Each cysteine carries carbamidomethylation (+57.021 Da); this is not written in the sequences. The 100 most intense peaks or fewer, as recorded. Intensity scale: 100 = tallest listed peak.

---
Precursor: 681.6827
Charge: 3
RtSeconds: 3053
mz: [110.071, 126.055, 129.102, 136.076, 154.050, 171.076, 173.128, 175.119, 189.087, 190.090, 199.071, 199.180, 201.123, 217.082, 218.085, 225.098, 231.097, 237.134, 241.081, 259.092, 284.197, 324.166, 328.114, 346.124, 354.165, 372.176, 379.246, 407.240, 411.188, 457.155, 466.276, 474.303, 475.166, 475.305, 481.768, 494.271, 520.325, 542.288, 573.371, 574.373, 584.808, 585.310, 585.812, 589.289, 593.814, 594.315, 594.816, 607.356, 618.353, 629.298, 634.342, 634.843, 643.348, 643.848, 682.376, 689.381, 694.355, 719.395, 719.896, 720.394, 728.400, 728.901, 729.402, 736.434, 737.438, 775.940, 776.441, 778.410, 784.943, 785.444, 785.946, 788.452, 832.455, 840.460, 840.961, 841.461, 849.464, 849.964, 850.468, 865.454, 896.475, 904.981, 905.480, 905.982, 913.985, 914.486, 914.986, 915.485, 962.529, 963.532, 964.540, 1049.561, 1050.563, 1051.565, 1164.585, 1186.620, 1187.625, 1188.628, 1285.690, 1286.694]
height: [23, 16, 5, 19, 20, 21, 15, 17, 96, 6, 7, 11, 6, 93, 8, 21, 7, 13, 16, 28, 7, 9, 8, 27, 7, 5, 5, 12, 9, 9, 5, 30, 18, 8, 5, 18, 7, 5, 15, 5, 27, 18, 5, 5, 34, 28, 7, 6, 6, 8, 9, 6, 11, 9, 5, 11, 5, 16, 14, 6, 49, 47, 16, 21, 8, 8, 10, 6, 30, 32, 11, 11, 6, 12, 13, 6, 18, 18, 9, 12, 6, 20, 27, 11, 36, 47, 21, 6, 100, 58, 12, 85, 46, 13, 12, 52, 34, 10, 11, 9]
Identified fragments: 110.071 Imm-H, 136.076 Imm-Y, 173.128 int. SL-CO, 175.119 y1, 189.087 a2, 190.090 a2 iso1, 199.071 b2-H2O, 201.123 int. SL, 217.082 b2, 218.085 b2 iso1, 225.098 int. HS, 231.097 int. EE-CO, 237.134 int. VH, 241.081 int. EE-H2O, 259.092 int. EE, 284.197 int. LGL, 324.166 int. VHS, 328.114 b3-H2O, 346.124 b3, 354.165 int. EEL-H2O, 372.176 int. EEL, 407.240 int. GLVH, 457.155 b4-H2O, 474.303 y4, 475.166 b4, 475.305 y4 iso1, 481.768 y8++, 573.371 y5, 574.373 y5 iso1, 584.808 y10-H2O++, 585.310 y10-H2O++ iso1, 585.812 y10-H2O++ iso2, 593.814 y10++, 594.315 y10++ iso1, 594.816 y10++ iso2, 634.342 y11-H2O++, 634.843 y11-H2O++ iso1, 643.348 y11++, 643.848 y11++ iso1, 728.400 y13++, 728.901 y13++ iso1, 729.402 y13++ iso2, 736.434 y6, 737.438 y6 iso1, 775.940 y14-H2O++, 776.441 y14-H2O++ iso1, 784.943 y14++, 785.444 y14++ iso1, 785.946 y14++ iso2, 840.460 y15-H2O++, 840.961 y15-H2O++ iso1, 841.461 y15-H2O++ iso2, 849.464 y15++, 849.964 y15++ iso1, 850.468 y15++ iso2, 904.981 y16-H2O++, 905.480 y16-NH3++, 905.982 y16-NH3++ iso1, 913.985 y16++, 914.486 y16++ iso1, 914.986 y16++ iso2, 915.485 y16++ iso3, 962.529 y8, 963.532 y8 iso1, 964.540 y8 iso2, 1049.561 y9, 1050.563 y9 iso1, 1051.565 y9 iso2, 1186.620 y10, 1187.625 y10 iso1, 1188.628 y10 iso2, 1285.690 y11, 1286.694 y11 iso1
Best match: SEEELGLVHSPEYVSLVR - almost certain, 99%
Mods: none
Formula: C90H143N23O31
Mass error: -2.8 ppm
Explained intensity: 86%
Backbone bonds with an ion: 12 of 17
Source protein: Polyamine deacetylase HDAC10 (HDAC10, Q969S8)
Precursor neutral mass: 2042.026 Da
Order taken from the database: S1-E2, G6-L7, P11-E12, S15-V17

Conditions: Organism: Homo sapiens. Peptides were fragmented with HCD.